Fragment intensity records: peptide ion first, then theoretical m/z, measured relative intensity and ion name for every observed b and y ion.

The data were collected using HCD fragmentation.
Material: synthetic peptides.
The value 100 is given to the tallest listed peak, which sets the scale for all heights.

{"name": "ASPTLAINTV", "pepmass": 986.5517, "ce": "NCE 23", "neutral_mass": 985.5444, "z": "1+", "peaks": [[333.177, 3, "y3"], [357.177, 3, "b4"], [446.261, 5, "y4"], [470.261, 18, "b5"], [517.298, 12, "y5"], [541.298, 86, "b6"], [630.382, 8, "y6"], [654.382, 100, "b7"], [768.425, 28, "b8"], [828.483, 44, "y8"], [869.473, 46, "b9"], [915.515, 1, "y9"]]}

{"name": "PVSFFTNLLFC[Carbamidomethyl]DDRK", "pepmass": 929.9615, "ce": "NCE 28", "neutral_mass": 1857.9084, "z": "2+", "peaks": [[197.128, 26, "b2"], [284.160, 37, "b3"], [303.214, 28, "y2"], [418.241, 23, "y3"], [431.229, 20, "b4"], [533.268, 11, "y4"], [578.297, 15, "b5"], [641.316, 3, "y10 2+"], [679.345, 9, "b6"], [693.298, 32, "y5"], [714.851, 10, "y11 2+"], [788.385, 19, "y12 2+"], [793.388, 8, "b7"], [831.901, 100, "y13 2+"], [840.367, 64, "y6"], [856.909, 8, "b14 2+"], [881.435, 15, "y14 2+"], [906.472, 20, "b8"], [953.451, 60, "y7"], [1019.556, 12, "b9"], [1066.535, 23, "y8"], [1166.625, 4, "b10"], [1180.578, 33, "y9"], [1281.626, 61, "y10"], [1428.694, 38, "y11"], [1441.682, 5, "b12"], [1556.709, 6, "b13"], [1575.762, 17, "y12"], [1662.794, 35, "y13"], [1761.863, 2, "y14"]]}

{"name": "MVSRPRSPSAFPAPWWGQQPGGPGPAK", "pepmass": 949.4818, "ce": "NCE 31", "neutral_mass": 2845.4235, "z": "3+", "peaks": [[147.113, 20, "y1"], [315.203, 30, "y3"], [469.277, 50, "y5"], [526.298, 20, "y6"], [535.282, 10, "b10 2+"], [608.816, 40, "b11 2+"], [657.343, 10, "b12 2+"], [680.373, 100, "y8"], [692.861, 50, "b13 2+"], [731.865, 10, "y14 2+"], [834.427, 20, "b15 2+"], [927.467, 20, "b16 2+"], [993.511, 30, "y11"], [1020.007, 20, "b18 2+"], [1084.036, 40, "b19 2+"], [1179.591, 20, "y12"], [1189.584, 30, "b22 2+"], [1266.621, 20, "b24 2+"], [1462.723, 10, "y14"]]}

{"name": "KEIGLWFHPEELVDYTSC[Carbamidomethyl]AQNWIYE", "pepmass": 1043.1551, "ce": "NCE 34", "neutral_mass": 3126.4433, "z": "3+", "peaks": [[148.060, 17, "y1"], [258.145, 5, "b2"], [311.124, 100, "y2"], [371.229, 8, "b3"], [424.208, 5, "y3"], [428.250, 2, "b4"], [506.274, 3, "b8 2+"], [541.334, 8, "b5"], [610.287, 1, "y4"], [619.322, 4, "b10 2+"], [683.843, 15, "b11 2+"], [727.414, 6, "b6"], [740.385, 17, "b12 2+"], [789.919, 14, "b13 2+"], [847.433, 27, "b14 2+"], [874.482, 8, "b7"], [928.965, 14, "b15 2+"], [979.488, 10, "b16 2+"], [1011.541, 21, "b8"], [1023.004, 5, "b17 2+"], [1103.020, 5, "b18 2+"], [1138.538, 9, "b19 2+"], [1202.568, 7, "b20 2+"], [1259.589, 9, "b21 2+"], [1352.629, 2, "b22 2+"]]}

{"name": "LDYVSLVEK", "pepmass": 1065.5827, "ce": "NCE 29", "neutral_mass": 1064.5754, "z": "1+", "peaks": [[147.113, 6, "y1"], [276.155, 13, "y2"], [375.224, 68, "y3"], [392.182, 40, "b3"], [488.308, 52, "y4"], [491.250, 24, "b4"], [575.340, 99, "y5"], [578.282, 51, "b5"], [691.366, 100, "b6"], [790.435, 78, "b7"], [837.472, 83, "y7"], [919.477, 26, "b8"], [952.499, 8, "y8"]]}

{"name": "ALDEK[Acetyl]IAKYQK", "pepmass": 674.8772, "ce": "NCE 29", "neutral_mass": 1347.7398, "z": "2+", "peaks": [[147.113, 34, "y1"], [185.128, 31, "b2"], [275.171, 15, "y2"], [300.155, 32, "b3"], [429.198, 11, "b4"], [438.235, 44, "y3"], [456.263, 4, "b8 2+"], [460.782, 11, "y7 2+"], [525.303, 34, "y8 2+"], [537.795, 1, "b9 2+"], [566.330, 38, "y4"], [582.817, 100, "y9 2+"], [599.304, 39, "b5"], [601.824, 2, "b10 2+"], [637.367, 65, "y5"], [639.359, 31, "y10 2+"], [712.388, 20, "b6"], [750.451, 58, "y6"], [783.425, 16, "b7"], [911.520, 10, "b8"], [920.556, 35, "y7"], [1049.599, 19, "y8"], [1074.583, 23, "b9"], [1164.626, 55, "y9"], [1202.642, 21, "b10"]]}

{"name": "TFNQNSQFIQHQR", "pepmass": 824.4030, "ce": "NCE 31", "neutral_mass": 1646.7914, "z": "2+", "peaks": [[175.119, 29, "y1"], [249.123, 37, "b2"], [303.178, 37, "y2"], [363.166, 15, "b3"], [440.236, 81, "y3"], [491.225, 16, "b4"], [568.295, 100, "y4"], [579.294, 7, "y9 2+"], [605.268, 9, "b5"], [643.323, 11, "y10 2+"], [681.379, 49, "y5"], [700.345, 57, "y11 2+"], [773.879, 8, "y12 2+"], [828.448, 65, "y6"], [956.506, 39, "y7"], [967.427, 4, "b8"], [1043.538, 75, "y8"], [1080.511, 3, "b9"], [1157.581, 77, "y9"], [1208.569, 3, "b10"], [1285.640, 24, "y10"], [1345.628, 7, "b11"], [1399.682, 21, "y11"]]}

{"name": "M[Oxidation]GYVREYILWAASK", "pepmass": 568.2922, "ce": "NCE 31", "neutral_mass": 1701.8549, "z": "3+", "peaks": [[147.113, 36, "y1"], [205.064, 13, "b2"], [234.145, 54, "y2"], [281.653, 7, "y5 2+"], [305.182, 35, "y3"], [338.195, 11, "y6 2+"], [368.127, 11, "b3"], [376.219, 60, "y4"], [376.673, 11, "b6 2+"], [458.205, 16, "b7 2+"], [514.747, 3, "b8 2+"], [562.298, 100, "y5"], [571.289, 4, "b9 2+"], [618.840, 16, "y10 2+"], [668.375, 50, "y11 2+"], [675.382, 89, "y6"], [749.906, 23, "y12 2+"], [752.340, 9, "b6"], [778.417, 58, "y13 2+"], [788.466, 17, "y7"], [915.403, 30, "b7"], [1028.487, 19, "b8"], [1080.572, 2, "y9"], [1141.571, 14, "b9"]]}

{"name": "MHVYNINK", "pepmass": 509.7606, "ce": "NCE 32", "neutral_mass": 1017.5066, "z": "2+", "peaks": [[147.113, 12, "y1"], [261.156, 27, "y2"], [269.107, 100, "b2"], [368.175, 38, "b3"], [374.240, 8, "y3"], [444.240, 43, "y7 2+"], [488.283, 9, "y4"], [531.238, 5, "b4"], [645.281, 18, "b5"], [651.346, 28, "y5"], [750.414, 42, "y6"], [758.365, 9, "b6"], [872.408, 2, "b7"], [887.473, 8, "y7"]]}

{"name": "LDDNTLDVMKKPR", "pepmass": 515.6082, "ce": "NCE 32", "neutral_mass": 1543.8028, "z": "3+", "peaks": [[175.119, 16, "y1"], [229.118, 23, "b2"], [272.172, 26, "y2"], [330.205, 2, "y5 2+"], [344.145, 4, "b3"], [379.739, 7, "y6 2+"], [400.267, 21, "y3"], [437.252, 10, "y7 2+"], [493.794, 16, "y8 2+"], [528.362, 17, "y4"], [544.318, 20, "y9 2+"], [559.236, 5, "b5"], [601.340, 37, "y10 2+"], [658.853, 69, "y11 2+"], [716.367, 100, "y12 2+"], [758.471, 20, "y6"], [873.497, 40, "y7"], [986.582, 17, "y8"], [1087.629, 6, "y9"]]}

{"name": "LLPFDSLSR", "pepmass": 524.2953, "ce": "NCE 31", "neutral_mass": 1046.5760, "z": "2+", "peaks": [[175.119, 1, "y1"], [227.175, 9, "b2"], [262.151, 1, "y2"], [375.235, 2, "y3"], [411.211, 100, "y7 2+"], [462.267, 12, "y4"], [467.753, 1, "y8 2+"], [577.294, 33, "y5"], [724.362, 28, "y6"], [821.415, 61, "y7"]]}

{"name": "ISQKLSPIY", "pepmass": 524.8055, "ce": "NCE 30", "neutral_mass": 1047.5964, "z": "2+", "peaks": [[182.081, 100, "y1"], [201.123, 26, "b2"], [377.727, 54, "b7 2+"], [392.218, 19, "y3"], [434.269, 4, "b8 2+"], [457.277, 13, "b4"], [479.250, 5, "y4"], [570.361, 12, "b5"], [657.393, 44, "b6"], [720.429, 9, "y6"], [754.446, 22, "b7"], [848.488, 16, "y7"], [867.530, 47, "b8"], [935.520, 42, "y8"]]}